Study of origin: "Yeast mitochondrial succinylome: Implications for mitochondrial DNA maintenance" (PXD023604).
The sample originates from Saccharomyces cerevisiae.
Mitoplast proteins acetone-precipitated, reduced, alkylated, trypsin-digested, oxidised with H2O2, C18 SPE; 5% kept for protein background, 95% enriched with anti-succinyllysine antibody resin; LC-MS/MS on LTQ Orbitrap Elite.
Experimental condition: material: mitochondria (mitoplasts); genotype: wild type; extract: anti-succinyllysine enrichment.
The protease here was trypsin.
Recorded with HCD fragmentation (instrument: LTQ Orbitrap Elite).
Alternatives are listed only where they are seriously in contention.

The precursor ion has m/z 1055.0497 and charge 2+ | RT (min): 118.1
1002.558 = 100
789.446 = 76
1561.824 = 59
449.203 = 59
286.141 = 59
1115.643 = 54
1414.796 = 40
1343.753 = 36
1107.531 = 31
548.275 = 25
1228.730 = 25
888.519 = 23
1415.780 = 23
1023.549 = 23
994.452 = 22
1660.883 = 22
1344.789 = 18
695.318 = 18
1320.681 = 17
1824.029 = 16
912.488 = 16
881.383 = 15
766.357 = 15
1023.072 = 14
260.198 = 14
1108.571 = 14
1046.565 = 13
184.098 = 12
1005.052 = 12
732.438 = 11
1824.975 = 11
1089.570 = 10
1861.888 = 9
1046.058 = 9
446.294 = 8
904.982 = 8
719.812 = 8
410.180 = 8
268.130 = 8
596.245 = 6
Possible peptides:
#1 GK(succ)YVM(ox)ADLINVGGTQSVIK (90%)
Modifications: succinylation on K2 and oxidation on M5 | Chemical formula: C92H153N23O31S | Theoretical neutral mass: 2108.0824 Da | Bond coverage: 13 of 18 | Source protein: Dihydroxy-acid dehydratase, mitochondrial (ILV3, P39522) | Species: Saccharomyces cerevisiae | Precursor neutral mass: 2108.085 Da | Peptide ends: one end was not made by the enzyme | Stretches of unproven order: G1-K2, G13-Q15, S16-V17, I18-K19
Assigned peaks:
- 260.198: y2
- 268.130: b2-H2O
- 286.141: b2
- 446.294: y4
- 449.203: b3
- 548.275: b4
- 695.318: b5
- 732.438: y7
- 766.357: b6
- 789.446: y8
- 881.383: b7
- 888.519: y9
- 912.488: y17++
- 994.452: b8
- 1002.558: y10
- 1046.058: parent-H2O++
- 1046.565: parent-H2O++ isotope
- 1107.531: b9
- 1115.643: y11
- 1228.730: y12
- 1343.753: y13
- 1414.796: y14
- 1561.824: y15
- 1660.883: y16